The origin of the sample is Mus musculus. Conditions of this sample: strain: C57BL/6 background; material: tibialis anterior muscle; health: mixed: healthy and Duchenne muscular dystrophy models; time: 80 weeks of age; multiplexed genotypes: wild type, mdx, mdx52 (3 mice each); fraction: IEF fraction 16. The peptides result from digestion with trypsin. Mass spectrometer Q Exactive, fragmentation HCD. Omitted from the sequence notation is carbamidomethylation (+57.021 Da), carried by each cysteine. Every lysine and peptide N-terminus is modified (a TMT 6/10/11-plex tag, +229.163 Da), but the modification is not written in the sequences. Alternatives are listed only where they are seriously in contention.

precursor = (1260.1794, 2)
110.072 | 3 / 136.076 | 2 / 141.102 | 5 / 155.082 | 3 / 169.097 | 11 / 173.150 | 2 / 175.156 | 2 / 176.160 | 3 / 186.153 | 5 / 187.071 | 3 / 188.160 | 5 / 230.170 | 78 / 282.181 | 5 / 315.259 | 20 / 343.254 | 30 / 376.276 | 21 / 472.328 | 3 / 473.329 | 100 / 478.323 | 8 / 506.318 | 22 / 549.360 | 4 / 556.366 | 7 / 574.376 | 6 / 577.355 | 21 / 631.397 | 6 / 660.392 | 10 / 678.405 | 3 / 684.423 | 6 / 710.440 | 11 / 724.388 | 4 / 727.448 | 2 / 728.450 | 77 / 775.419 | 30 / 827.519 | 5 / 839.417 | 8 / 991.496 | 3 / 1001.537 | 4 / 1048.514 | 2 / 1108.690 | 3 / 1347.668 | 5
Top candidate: IYAM[+15.9949]N[+0.9840]SEGLGEPALVPGTPK
Chance of being right: 98%
Modified residues: oxidation on M4 and deamidation on N5
Calculated mass: 2518.3395 Da
Mass error: +1.9 ppm
Explained intensity: 93%
Bond coverage: 12 of 19
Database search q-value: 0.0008
Species: Mus musculus
Residues the ladder does not order: S6-E11, P12-L14
Peak annotations:
* 136.076 = imm Y
* 141.102 = internal PA-CO
* 155.082 = internal PG
* 169.097 = internal PA
* 187.071 = internal EG
* 230.170 = cleaved tag
* 282.181 = internal PAL
* 315.259 = a1
* 343.254 = b1
* 376.276 = y1
* 473.329 = y2
* 478.323 = a2
* 506.318 = b2
* 549.360 = a3
* 556.366 = y3-H2O
* 574.376 = y3
* 577.355 = b3
* 631.397 = y4
* 660.392 = b4-CH4SO
* 710.440 = y5-H2O
* 724.388 = b4
* 728.450 = y5
* 775.419 = b5-CH4SO
* 827.519 = y6
* 839.417 = b5
* 991.496 = b7-CH4SO
* 1048.514 = b8-CH4SO
* 1108.690 = y9
* 1347.668 = b11-CH4SO